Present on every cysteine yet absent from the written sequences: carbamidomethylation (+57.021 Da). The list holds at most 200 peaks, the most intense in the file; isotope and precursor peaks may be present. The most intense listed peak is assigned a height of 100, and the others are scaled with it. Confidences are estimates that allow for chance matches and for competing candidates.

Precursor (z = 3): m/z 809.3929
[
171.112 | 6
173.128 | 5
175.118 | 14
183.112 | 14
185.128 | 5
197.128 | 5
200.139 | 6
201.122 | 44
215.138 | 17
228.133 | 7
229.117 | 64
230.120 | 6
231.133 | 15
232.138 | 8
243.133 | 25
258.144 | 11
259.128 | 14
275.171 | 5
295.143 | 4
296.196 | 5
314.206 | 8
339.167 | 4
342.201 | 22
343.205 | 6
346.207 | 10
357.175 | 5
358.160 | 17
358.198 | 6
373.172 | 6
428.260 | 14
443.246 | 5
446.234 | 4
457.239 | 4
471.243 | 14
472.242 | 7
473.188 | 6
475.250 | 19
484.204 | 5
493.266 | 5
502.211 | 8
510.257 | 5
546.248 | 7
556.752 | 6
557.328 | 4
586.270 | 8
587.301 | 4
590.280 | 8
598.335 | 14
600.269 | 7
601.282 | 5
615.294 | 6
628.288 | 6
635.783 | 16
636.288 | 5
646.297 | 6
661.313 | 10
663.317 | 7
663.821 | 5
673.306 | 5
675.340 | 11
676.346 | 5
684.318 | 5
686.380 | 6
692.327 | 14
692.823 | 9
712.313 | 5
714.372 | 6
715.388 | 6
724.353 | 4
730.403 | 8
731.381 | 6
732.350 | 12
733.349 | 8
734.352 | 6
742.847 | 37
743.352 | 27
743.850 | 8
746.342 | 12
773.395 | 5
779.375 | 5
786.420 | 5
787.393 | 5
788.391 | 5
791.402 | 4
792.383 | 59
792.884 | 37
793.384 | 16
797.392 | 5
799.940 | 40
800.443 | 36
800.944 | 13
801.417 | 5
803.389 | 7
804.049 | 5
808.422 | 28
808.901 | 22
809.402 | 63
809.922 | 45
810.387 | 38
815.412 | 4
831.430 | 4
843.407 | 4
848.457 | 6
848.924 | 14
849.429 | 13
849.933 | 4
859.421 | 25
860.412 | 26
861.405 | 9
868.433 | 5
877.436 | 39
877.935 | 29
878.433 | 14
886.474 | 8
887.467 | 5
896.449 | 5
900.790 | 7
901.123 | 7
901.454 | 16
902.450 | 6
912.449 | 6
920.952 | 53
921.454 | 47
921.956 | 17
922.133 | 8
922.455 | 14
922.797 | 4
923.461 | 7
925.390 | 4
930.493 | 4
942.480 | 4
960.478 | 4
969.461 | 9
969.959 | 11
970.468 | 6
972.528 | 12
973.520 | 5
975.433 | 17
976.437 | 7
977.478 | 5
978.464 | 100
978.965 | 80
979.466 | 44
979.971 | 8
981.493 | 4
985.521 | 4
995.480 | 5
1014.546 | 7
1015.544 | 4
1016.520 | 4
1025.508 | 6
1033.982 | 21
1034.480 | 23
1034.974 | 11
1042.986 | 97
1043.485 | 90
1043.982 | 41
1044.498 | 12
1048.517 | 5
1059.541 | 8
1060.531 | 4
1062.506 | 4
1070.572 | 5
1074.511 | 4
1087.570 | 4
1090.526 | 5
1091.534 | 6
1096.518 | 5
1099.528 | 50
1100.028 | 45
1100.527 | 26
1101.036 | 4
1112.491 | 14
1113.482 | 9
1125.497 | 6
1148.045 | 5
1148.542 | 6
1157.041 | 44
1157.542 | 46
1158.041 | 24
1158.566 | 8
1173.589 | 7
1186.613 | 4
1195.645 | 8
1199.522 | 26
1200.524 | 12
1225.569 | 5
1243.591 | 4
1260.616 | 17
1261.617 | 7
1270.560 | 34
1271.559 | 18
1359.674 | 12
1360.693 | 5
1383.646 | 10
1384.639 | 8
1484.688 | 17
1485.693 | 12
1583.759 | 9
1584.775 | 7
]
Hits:
* IDIEDSGIVTIASHDGAAADEAQK, 99%
Modified residues: none
Formula: C101H164N28O41
Bonds covered: 22 of 23
Neutral mass: 2425.157 Da
Peak labels:
- 171.112: internal GI
- 185.128: internal IA
- 197.128: internal TI-H2O
- 201.122: a2
- 215.138: internal TI
- 229.117: b2
- 230.120: b2 iso1
- 243.133: internal IE
- 258.144: y2-NH3
- 275.171: y2
- 314.206: a3
- 342.201: b3
- 343.205: b3 iso1
- 346.207: y3
- 358.160: internal DIE
- 373.172: internal DSGI
- 443.246: a4
- 457.239: y4-H2O
- 471.243: b4
- 472.242: b4 iso1
- 473.188: internal DIED
- 475.250: y4
- 556.752: y11^2+
- 586.270: b5
- 590.280: y5
- 600.269: y12^2+
- 635.783: y13^2+
- 636.288: y13^2+ iso1
- 661.313: y6
- 673.306: b6
- 692.327: y14^2+
- 692.823: y14^2+ iso1
- 712.313: b7-H2O
- 732.350: y7
- 733.349: y22^3+
- 742.847: y15^2+
- 743.352: y15^2+ iso1
- 743.850: y15^2+ iso2
- 792.383: y16^2+
- 792.884: y16^2+ iso1
- 793.384: y16^2+ iso2
- 803.389: y8
- 815.412: a8
- 843.407: b8
- 848.924: y17^2+
- 849.429: y17^2+ iso1
- 849.933: y17^2+ iso2
- 860.412: y9
- 868.433: y18-H2O^2+
- 877.436: y18^2+
- 877.935: y18^2+ iso1
- 878.433: y18^2+ iso2
- 920.952: y19^2+
- 921.454: y19^2+ iso1
- 921.956: y19^2+ iso2
- 922.455: y19^2+ iso3
- 942.480: b9
- 969.461: y20-H2O^2+
- 969.959: y20-H2O^2+ iso1
- 970.468: y20-H2O^2+ iso2
- 975.433: y10
- 976.437: y10 iso1
- 978.464: y20^2+
- 978.965: y20^2+ iso1
- 979.466: y20^2+ iso2
- 979.971: y20^2+ iso3
- 1025.508: b10-H2O
- 1033.982: y21-H2O^2+
- 1034.480: y21-H2O^2+ iso1
- 1034.974: y21-H2O^2+ iso2
- 1042.986: y21^2+
- 1043.485: y21^2+ iso1
- 1043.982: y21^2+ iso2
- 1090.526: y22-H2O^2+
- 1099.528: y22^2+
- 1100.028: y22^2+ iso1
- 1100.527: y22^2+ iso2
- 1101.036: y22^2+ iso3
- 1112.491: y11
- 1148.045: y23-H2O^2+
- 1148.542: y23-H2O^2+ iso1
- 1157.041: y23^2+
- 1157.542: y23^2+ iso1
- 1158.041: y23^2+ iso2
- 1199.522: y12
- 1200.524: y12 iso1
- 1270.560: y13
- 1271.559: y13 iso1
- 1383.646: y14
- 1384.639: y14 iso1
- 1484.688: y15
- 1485.693: y15 iso1
- 1583.759: y16
- 1584.775: y16 iso1

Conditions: Experimental condition: organism: Synechococcus; treatment: cyanophage infection. The proteins had been digested by trypsin. Fragmentation by HCD; spectra measured on Q Exactive.